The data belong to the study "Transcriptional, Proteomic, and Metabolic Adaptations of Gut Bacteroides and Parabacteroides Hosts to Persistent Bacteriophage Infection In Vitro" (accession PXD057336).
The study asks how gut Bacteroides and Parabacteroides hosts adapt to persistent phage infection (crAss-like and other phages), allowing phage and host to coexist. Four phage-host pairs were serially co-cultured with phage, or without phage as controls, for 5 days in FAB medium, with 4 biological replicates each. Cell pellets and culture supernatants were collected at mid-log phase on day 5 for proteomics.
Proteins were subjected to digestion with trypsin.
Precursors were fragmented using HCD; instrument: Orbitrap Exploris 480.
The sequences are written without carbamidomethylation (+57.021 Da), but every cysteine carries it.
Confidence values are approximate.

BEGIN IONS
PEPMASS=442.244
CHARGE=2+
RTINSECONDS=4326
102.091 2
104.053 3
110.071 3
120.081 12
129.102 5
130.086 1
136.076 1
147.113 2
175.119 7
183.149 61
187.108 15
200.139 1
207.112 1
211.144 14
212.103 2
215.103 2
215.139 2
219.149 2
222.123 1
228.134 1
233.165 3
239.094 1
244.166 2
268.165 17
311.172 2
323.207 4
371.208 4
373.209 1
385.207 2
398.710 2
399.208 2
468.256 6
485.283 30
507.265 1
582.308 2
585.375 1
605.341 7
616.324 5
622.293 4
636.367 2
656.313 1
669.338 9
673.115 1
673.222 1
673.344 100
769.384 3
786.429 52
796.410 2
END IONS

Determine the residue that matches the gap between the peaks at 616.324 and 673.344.
Gap: 57.020 | Match: glycine (G) | Residue mass: 57.021

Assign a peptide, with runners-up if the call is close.
PLGMPNVR (near certain, 99%)

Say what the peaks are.
immonium M 104.053
y1 175.119
a2 183.149
b2 211.144
int(PN) 212.103
b3 268.165
int(PNV) 311.172
a4 371.208
y7-NH3 2+ 385.207
b4 399.208
y4-NH3 468.256
y4 485.283
y5 616.324
y6-NH3 656.313
y6 673.344
y7 786.429

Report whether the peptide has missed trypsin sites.
There are none.

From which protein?
DNA repair protein RecN (BT_1361, Q8A813, Bacteroides thetaiotaomicron), residues 385 to 392 (not unique: other genes encoding it, 4).

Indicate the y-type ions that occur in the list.
y1, y4, y5, y6 and y7.

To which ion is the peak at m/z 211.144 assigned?
The peak at m/z 211.144 is assigned to b2, which represents the first 2 residues (PL), charge 1+.